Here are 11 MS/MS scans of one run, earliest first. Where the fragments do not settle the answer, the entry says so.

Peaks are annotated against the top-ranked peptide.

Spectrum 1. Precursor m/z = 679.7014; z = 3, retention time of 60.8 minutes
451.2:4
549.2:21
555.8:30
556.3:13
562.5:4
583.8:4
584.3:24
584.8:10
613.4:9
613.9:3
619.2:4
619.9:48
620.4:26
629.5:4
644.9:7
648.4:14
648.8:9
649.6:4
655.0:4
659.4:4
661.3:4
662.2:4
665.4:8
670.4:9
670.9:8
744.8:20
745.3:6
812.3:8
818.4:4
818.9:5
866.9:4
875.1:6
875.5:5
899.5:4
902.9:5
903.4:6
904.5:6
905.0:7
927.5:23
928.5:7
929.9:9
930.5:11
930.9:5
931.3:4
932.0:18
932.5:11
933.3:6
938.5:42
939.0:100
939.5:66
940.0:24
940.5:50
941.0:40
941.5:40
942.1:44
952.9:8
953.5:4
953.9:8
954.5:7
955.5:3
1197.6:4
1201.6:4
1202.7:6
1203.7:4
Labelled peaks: 549.2 (y_4); 555.8 (y_6 2+ +K[TMTpro]E); 613.4 (y_7 2+ +D); 812.3 (b_4); 927.5 (b_5 +D); 744.8 (b_7 2+ +K[TMTpro]E); 818.4 (b_8 2+ +F); 875.1 (b_9 2+ +L); 932.0 (b_10 2+ +N); 665.4 (b_3-H2O); 928.5 (b_5 13C)
Hits:
* [TMTpro]-NYTEDK[TMTpro]EFLNR (confidence 0.85)
Matched intensity: 17%

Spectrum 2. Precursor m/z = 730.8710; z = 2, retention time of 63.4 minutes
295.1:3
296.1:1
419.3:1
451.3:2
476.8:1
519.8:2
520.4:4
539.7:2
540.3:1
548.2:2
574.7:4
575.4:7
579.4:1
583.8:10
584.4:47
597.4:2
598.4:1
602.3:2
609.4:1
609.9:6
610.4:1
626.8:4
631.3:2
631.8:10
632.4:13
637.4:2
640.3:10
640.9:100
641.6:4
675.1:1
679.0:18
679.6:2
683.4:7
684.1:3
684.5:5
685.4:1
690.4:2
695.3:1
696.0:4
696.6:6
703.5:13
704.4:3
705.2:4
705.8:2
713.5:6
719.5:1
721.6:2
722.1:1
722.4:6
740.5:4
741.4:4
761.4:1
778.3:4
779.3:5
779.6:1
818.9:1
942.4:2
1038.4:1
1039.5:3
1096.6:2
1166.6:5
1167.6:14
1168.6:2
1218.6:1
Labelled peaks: 295.1 (y_2 +IY); 778.3 (y_9); 520.4 (b_3 +[TMTpro]-GSA); 683.4 (b_4 +Y); 740.5 (b_5 +G); 1166.6 (b_11)
Hits:
* [TMTpro]-GSAYGPGGSGAIY (confidence 0.85)
Matched intensity: 7%

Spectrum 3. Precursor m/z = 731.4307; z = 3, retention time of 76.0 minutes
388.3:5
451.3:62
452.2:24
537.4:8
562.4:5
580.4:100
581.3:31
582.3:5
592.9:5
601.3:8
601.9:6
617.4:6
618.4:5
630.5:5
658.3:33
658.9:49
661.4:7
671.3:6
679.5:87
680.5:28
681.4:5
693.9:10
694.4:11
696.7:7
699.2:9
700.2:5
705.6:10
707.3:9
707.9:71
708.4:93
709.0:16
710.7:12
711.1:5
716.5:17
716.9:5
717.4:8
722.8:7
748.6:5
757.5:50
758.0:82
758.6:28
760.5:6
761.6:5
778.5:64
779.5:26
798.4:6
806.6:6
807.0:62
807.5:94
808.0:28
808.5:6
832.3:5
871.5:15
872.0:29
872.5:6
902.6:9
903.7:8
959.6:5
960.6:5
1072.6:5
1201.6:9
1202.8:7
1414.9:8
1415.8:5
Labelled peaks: 451.3 (y_1 +K[TMTpro]); 580.4 (y_2 +E); 679.5 (y_3 +V); 778.5 (y_4 +V); 716.5 (b_4); 902.6 (b_6 +N[Deamidated]A); 959.6 (b_7 +G); 1072.6 (b_8 +L); 1201.6 (b_9 +E); 601.3 (b_9 2+); 658.3 (b_11 2+ +GG); 1414.9 (b_12 +V); 708.4 (b_12 2+); 757.5 (b_13 2+ +V); 807.0 (b_14 2+ +V); 562.4 (y_2-H2O); 661.4 (y_3-H2O); 760.5 (y_4-H2O); 748.6 (b_13-H2O 2+); 871.5 (b_15 2+ or y_15-H2O 2+); 452.2 (y_1 13C); 581.3 (y_2 13C); 680.5 (y_3 13C); 779.5 (y_4 13C); 1415.8 (b_12 13C)
Hits:
* [TMTpro]-QIAVN[Deamidated]AGLEGGVVVEK[TMTpro] (confidence 0.55)
* [TMTpro]-Q[Deamidated]IAVNAGLEGGVVVEK[TMTpro] (confidence 0.40)
These differ only in where the modification sits.

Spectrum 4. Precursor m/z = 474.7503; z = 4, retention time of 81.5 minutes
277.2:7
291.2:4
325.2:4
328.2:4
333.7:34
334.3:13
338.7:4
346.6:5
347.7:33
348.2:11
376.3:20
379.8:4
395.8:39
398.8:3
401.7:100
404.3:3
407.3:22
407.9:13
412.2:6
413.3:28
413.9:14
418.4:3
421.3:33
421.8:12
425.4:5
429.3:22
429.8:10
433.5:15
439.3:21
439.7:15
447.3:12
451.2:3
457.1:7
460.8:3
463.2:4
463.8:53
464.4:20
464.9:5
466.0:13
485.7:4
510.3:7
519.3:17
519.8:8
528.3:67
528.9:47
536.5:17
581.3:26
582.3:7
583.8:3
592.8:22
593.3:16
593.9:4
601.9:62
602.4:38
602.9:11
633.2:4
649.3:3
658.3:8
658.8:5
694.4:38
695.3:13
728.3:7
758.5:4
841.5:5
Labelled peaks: 413.3 (y_7 2+); 463.8 (y_8 2+ +T); 528.3 (y_9 2+ +E); 601.9 (y_10 2+ +F); 401.7 (y_10 3+); 658.3 (y_11 2+ +L); 510.3 (b_5); 581.3 (b_6 +A); 694.4 (b_7 +L); 347.7 (b_7 2+); 841.5 (b_8 +F); 421.3 (b_8 2+); 485.7 (b_9 2+ +E); 536.5 (b_10 2+ +T); 582.3 (b_6 13C); 695.3 (b_7 13C)
Hits:
* GSHDLALFETGLVFHPR (confidence 0.90)
Matched intensity: 47%

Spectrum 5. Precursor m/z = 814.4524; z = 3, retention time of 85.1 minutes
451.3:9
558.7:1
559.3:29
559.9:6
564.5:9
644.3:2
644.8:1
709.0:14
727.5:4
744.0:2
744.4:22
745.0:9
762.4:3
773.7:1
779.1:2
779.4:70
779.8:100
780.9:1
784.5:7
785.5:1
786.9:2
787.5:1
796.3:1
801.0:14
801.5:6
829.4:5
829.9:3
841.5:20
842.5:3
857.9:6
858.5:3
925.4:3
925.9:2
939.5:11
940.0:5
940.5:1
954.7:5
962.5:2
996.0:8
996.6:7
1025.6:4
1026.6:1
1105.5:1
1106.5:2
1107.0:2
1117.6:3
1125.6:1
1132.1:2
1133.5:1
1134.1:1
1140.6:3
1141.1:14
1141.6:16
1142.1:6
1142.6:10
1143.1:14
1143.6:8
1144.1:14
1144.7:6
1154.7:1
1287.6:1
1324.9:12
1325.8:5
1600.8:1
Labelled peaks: 451.3 (y_1 +K[TMTpro]); 564.5 (y_2 +L); 727.5 (y_3 +Y); 784.5 (y_4 +G); 841.5 (y_5 +G); 954.7 (y_6 +I); 1025.6 (y_7 +A); 1154.7 (y_8 +E); 1324.9 (y_10 +GI); 1117.6 (b_8); 559.3 (b_8 2+); 709.0 (b_11 2+ +GIE); 744.4 (b_12 2+ +A); 801.0 (b_13 2+ +I); 829.4 (b_14 2+ +G); 857.9 (b_15 2+ +G); 939.5 (b_16 2+ +Y); 996.0 (b_17 2+ +L); 785.5 (y_4 13C); 842.5 (y_5 13C); 1026.6 (y_7 13C); 1325.8 (y_10 13C)
Hits:
* [TMTpro]-GRPGSWGDGIEAIGGYLK[TMTpro] (confidence 0.99)
Matched intensity: 37%

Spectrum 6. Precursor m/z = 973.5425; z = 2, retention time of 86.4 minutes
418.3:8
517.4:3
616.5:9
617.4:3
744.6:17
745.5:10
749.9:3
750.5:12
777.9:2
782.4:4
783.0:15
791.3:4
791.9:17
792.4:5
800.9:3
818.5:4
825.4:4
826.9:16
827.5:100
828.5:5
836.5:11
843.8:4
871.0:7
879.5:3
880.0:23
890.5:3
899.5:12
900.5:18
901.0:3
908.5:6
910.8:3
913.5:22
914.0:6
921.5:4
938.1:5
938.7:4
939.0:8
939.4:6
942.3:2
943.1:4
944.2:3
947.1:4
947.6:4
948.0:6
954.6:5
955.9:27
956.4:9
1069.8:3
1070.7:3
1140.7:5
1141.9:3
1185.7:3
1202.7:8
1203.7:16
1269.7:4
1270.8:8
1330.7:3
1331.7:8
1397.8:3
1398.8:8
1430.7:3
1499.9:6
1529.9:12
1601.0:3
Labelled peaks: 1202.7 (y_12); 1330.7 (y_13 +Q); 418.3 (b_1 +[TMTpro]-I); 517.4 (b_2 +V); 616.5 (b_3 +V); 744.6 (b_4 +Q); 954.6 (b_6 +PL); 1069.8 (b_7 +D); 1140.7 (b_8 +A); 1269.7 (b_9 +E); 1397.8 (b_10 +Q); 1185.7 (y_12-NH3); 617.4 (b_3 13C); 745.5 (b_4 13C); 1070.7 (b_7 13C)
Hits:
* [TMTpro]-IVVQPLDAEQTTASGL (confidence 0.90)
Matched intensity: 16%

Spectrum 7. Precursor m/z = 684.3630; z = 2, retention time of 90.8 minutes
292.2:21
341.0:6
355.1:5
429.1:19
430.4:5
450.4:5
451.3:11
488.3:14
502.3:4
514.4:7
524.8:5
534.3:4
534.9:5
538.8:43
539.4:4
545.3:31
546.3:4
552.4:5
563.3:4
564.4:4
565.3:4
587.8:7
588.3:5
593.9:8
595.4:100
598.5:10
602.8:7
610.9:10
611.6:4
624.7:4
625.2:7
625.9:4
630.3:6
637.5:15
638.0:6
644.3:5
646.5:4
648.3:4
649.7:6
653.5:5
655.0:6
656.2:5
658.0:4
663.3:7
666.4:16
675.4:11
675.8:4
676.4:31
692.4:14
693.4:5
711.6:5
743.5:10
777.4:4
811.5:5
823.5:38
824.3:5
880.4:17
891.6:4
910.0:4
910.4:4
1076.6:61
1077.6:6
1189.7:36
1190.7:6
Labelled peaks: 292.2 (y_2 +LC[Carbamidomethyl]); 488.3 (y_4 +PV); 545.3 (y_5 +G); 692.4 (y_6 +F); 563.3 (b_2 +[TMTpro]-EE); 676.4 (b_3 +I); 823.5 (b_4 +F); 880.4 (b_5 +G); 1076.6 (b_7 +PV); 1189.7 (b_8 +L); 675.4 (precursor-H2O 2+); 693.4 (y_6 13C); 824.3 (b_4 13C); 1077.6 (b_7 13C); 1190.7 (b_8 13C)
Hits:
* [TMTpro]-EEIFGPVLC[Carbamidomethyl] (confidence 0.95)
Matched intensity: 41%

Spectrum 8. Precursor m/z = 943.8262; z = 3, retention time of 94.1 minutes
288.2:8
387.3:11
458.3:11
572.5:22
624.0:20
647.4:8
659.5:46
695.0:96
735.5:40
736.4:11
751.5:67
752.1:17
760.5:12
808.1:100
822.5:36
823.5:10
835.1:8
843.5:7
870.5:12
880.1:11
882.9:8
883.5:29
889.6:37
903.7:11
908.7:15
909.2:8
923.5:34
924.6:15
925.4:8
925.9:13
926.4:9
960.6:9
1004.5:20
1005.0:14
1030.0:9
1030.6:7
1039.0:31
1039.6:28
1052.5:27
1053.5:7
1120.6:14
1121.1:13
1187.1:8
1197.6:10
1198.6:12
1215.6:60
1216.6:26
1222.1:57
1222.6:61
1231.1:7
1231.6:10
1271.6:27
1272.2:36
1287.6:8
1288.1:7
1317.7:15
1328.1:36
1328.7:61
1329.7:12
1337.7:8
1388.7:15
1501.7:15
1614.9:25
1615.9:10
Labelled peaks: 288.2 (y_2 +IR); 387.3 (y_3 +V); 458.3 (y_4 +A); 572.5 (y_5 +N); 735.5 (y_6 +Y); 822.5 (y_7 +S); 923.5 (y_8 +T); 1052.5 (y_9 +E); 1215.6 (y_10 +Y); 1328.7 (y_11 +I); 647.4 (b_3 +[TMTpro]-ENV); 760.5 (b_4 +L); 960.6 (b_6 +EA); 624.0 (b_9 2+ +NDG); 1317.7 (b_10 +A); 659.5 (b_10 2+); 1388.7 (b_11 +A); 695.0 (b_11 2+); 1501.7 (b_12 +L); 751.5 (b_12 2+); 1614.9 (b_13 +I); 808.1 (b_13 2+); 1004.5 (b_16 2+ +YET); 1187.1 (b_19 2+ +SYN); 1222.1 (b_20 2+ +A); 1271.6 (b_21 2+ +V); 1328.1 (b_22 2+ +I); 1197.6 (y_10-H2O); 1039.0 (b_17-H2O 2+); 1120.6 (b_18-H2O 2+); 889.6 (b_14 2+ or b_5); 1198.6 (y_22 2+ or y_10-NH3); 736.4 (y_6 13C); 823.5 (y_7 13C); 924.6 (y_8 13C); 1053.5 (y_9 13C); 1216.6 (y_10 13C); 1329.7 (y_11 13C); 1615.9 (b_13 13C)
Hits:
* [TMTpro]-ENVLEANDGAALIYETSYNAVIR (confidence 0.99)
Matched intensity: 75%

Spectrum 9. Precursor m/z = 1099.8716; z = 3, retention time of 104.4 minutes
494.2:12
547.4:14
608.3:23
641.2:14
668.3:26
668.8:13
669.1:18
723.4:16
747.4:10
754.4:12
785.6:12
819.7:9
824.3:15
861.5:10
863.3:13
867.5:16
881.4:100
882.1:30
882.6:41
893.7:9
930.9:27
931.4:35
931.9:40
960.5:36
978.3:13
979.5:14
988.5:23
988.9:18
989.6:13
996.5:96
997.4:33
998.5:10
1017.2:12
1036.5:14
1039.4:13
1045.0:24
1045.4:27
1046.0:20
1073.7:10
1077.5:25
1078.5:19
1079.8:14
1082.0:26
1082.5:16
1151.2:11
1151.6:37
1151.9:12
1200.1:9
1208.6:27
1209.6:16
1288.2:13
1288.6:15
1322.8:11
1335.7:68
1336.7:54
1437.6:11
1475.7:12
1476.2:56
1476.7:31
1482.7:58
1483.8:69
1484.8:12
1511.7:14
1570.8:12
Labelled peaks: 494.2 (y_4); 608.3 (y_5 +N); 723.4 (y_6 +D); 824.3 (y_7 +T); 881.4 (y_8 +G); 996.5 (y_9 +D); 1208.6 (y_11 +IV); 547.4 (b_2 +[TMTpro]-LE); 747.4 (b_4 +AE); 861.5 (b_5 +N); 960.5 (b_6 +V); 1335.7 (b_9 +M[Oxidation]DI); 1482.7 (b_10 +F); 931.4 (b_13 2+ +SQY); 988.5 (b_14 2+ +D); 1045.0 (b_15 2+ +L); 1151.2 (b_17 2+ +IV); 1475.7 (b_23 2+); 1077.5 (y_10-H2O); 979.5 (b_14-H2O 2+ or y_9-NH3); 997.4 (y_9 13C); 1209.6 (y_11 13C); 1336.7 (b_9 13C)
Hits:
* [TMTpro]-LEAENVM[Oxidation]DIFSQYDLIVDGTDNFATR as its M+1 isotope (confidence 0.98)
Matched intensity: 48%

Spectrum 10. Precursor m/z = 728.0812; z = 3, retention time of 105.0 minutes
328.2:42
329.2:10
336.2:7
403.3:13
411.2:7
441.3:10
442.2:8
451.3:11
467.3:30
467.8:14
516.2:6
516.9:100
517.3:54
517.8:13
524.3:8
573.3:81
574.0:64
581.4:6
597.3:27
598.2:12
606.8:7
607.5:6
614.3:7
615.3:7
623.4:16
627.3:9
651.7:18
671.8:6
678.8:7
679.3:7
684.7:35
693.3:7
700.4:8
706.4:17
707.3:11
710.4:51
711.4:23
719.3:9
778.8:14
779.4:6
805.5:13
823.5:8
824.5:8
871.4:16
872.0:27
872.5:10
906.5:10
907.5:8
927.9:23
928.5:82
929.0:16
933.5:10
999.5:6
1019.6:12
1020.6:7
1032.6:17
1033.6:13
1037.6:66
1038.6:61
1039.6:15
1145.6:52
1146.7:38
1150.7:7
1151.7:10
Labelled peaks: 328.2 (y_3 +PVL); 441.3 (y_4 +L); 627.3 (y_6 +GE); 1037.6 (y_10); 1150.7 (y_11 +I); 706.4 (b_4); 805.5 (b_5 +V); 933.5 (b_6 +Q); 1032.6 (b_7 +V); 516.9 (b_7 2+); 1145.6 (b_8 +I); 573.3 (b_8 2+); 871.4 (b_14 2+); 928.5 (b_15 2+ +L); 1019.6 (y_10-H2O); 1020.6 (y_10-H2O 13C); 1033.6 (b_7 13C); 1146.7 (b_8 13C)
Hits:
* [TMTpro]-TGDQVQVIPAELGELPVL (confidence 0.90)
Matched intensity: 45%

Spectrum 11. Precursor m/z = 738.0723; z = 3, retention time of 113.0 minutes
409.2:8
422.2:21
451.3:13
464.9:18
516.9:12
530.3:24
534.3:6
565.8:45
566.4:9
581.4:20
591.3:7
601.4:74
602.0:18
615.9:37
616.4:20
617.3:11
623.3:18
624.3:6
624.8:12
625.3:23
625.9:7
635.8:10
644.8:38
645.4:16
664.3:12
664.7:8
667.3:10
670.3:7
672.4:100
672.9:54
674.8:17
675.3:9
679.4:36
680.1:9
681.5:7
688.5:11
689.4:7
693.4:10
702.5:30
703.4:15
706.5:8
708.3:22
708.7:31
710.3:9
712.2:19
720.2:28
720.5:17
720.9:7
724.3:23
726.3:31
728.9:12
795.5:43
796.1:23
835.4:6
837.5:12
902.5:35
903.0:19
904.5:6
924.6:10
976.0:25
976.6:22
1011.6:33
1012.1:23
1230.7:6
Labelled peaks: 409.2 (y_4); 623.3 (y_6 +DV); 724.3 (y_7 +T); 837.5 (y_8 +L); 924.6 (y_9 +S); 601.4 (b_9 2+); 644.8 (b_10 2+ +S); 688.5 (b_11 2+ +S); 795.5 (b_13 2+ +LT); 902.5 (b_15 2+ +DV); 976.0 (b_16 2+ +F); 616.4 (b_3-NH3); 635.8 (b_10-H2O 2+); 679.4 (b_11-H2O 2+); 1011.6 (y_10 or b_17 2+); 624.3 (y_6 13C)
Hits:
* [TMTpro]-DVNLTVLAASSLTDVFATA (confidence 0.90)
Matched intensity: 31%

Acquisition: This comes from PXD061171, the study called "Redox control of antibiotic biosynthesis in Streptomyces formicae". The sample under study is from Streptomyces formicae. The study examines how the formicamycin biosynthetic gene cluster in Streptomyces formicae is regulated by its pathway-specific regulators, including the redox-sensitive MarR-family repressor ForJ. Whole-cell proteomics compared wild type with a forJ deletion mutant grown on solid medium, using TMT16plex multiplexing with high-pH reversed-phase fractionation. Experimental condition: material: whole-cell biomass; medium: SFM agar; time: 5 days growth. Protease for the digest: trypsin. The spectra come from Orbitrap Eclipse, and fragmentation was by CID. Expect fragment mass errors of up to 0.5 m/z.